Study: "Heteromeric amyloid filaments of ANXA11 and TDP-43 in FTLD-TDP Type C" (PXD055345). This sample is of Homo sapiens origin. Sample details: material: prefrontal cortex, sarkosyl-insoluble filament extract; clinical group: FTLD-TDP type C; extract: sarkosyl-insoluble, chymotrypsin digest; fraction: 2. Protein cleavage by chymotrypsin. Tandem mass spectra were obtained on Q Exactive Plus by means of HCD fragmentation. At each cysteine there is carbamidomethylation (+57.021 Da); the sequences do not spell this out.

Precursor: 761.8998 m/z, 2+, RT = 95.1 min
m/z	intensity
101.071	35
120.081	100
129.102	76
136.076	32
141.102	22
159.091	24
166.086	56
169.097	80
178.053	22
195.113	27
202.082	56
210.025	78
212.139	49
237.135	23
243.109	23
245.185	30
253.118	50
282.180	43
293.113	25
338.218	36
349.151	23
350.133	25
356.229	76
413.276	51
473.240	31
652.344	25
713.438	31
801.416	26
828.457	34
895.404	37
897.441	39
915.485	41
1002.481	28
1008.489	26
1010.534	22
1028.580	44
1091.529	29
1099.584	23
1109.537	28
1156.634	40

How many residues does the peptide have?
The peptide is 13 residues long.

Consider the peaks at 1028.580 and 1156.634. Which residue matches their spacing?
Difference 128.054, in line with glutamine (Q) (residue mass 128.059).

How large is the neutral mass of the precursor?
Multiplying (m/z − 1.00728) by 2 gives a neutral mass of 1521.785 Da.

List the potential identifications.
KVQPFLDSLQNSF (99%)

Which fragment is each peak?
166.09	y(1)
253.12	y(2)
356.23	b(3)
713.44	b(6)
828.46	b(7)
915.49	b(8)
1028.58	b(9)
1156.63	b(10)
349.15	y(3)-H2O
350.13	y(3)-NH3
338.22	b(3)-H2O
473.24	int(PFLD)
101.07	imm Q
120.08	imm F

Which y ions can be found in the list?
y1 and y2.

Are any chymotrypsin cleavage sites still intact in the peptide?
3 (after F5, L6 and L9).

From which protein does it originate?
PiggyBac transposable element-derived protein 5 (PGBD5, Q8N414), residues 231 to 243.

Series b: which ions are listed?
b3, b6, b7, b8, b9 and b10.